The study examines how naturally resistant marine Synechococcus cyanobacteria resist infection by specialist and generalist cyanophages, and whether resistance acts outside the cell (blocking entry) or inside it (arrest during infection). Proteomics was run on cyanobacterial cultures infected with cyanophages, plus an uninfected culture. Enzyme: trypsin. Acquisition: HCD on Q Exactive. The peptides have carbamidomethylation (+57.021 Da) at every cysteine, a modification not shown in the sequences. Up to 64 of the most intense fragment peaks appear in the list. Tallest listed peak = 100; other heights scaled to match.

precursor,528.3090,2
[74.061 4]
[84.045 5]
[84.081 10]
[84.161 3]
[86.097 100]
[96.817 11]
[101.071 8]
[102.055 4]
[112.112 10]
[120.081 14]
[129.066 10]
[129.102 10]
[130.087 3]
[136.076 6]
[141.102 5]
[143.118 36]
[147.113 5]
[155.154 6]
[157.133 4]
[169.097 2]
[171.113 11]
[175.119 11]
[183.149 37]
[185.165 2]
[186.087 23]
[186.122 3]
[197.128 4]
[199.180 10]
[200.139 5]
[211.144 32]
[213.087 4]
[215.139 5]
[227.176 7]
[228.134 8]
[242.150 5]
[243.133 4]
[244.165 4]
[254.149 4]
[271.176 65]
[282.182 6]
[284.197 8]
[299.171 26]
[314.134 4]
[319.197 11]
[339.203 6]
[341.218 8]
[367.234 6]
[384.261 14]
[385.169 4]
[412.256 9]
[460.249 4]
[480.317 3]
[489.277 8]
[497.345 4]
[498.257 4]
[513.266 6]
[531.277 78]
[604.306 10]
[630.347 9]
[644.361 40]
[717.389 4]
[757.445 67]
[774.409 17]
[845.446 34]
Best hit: AGGILLPDTAK
Reliability: secure
Modifications: none | Chemical formula: C47H82N12O15 | Theoretical neutral mass: 1054.6023 Da | Mass error: +1.1 ppm | Share of listed intensity explained: 75% | Cleavages seen: 7 of 10 | Measured neutral mass: 1054.603 Da
Interpreted peaks: {"86.097": "Imm-L/I", "531.277": "y(5)", "757.445": "y(7)", "271.176": "a(4)", "644.361": "y(6)", "183.149": "internal LP-CO", "143.118": "internal GI-CO", "211.144": "internal LP", "299.171": "b(4)", "186.087": "b(3)", "384.261": "a(5)", "319.197": "y(3)", "171.113": "internal GI", "84.081": "Imm-K-NH3", "129.102": "y(1)-H2O", "199.180": "internal IL-CO", "129.066": "b(2)", "412.256": "b(5)", "228.134": "internal GGI", "101.071": "a(2)", "341.218": "internal GGIL", "284.197": "internal GIL", "227.176": "internal IL", "513.266": "y(5)-H2O", "200.139": "y(2)-H2O", "147.113": "y(1)", "74.061": "Imm-T", "314.134": "internal PDT", "385.169": "internal PDTA", "213.087": "internal PD", "130.087": "y(1)-NH3"}